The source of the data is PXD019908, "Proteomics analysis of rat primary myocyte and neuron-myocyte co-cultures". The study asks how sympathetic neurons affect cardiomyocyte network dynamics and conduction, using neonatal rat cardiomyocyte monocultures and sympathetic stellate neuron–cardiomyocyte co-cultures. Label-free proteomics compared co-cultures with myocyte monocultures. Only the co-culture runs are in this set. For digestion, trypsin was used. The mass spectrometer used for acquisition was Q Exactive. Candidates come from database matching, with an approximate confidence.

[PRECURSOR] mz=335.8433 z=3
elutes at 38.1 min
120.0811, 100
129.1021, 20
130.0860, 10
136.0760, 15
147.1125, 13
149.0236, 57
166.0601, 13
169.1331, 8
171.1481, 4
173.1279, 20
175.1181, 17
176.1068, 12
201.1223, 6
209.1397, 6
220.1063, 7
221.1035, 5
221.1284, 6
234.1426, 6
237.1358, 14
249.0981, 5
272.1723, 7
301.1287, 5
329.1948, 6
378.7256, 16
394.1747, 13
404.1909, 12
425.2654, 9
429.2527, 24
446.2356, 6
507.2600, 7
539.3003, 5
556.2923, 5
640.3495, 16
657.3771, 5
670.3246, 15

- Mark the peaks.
  147.1125 y1, 234.1426 y2, 394.1747 y3, 507.2600 y4, 670.3246 y5, 404.1909 y6²⁺, 129.1021 y1-H2O, 130.0860 y1-NH3, 171.1481 a2, 136.0760 Imm-Y

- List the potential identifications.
  VVHYLC(+57.02)SK
Chance of being right: 99%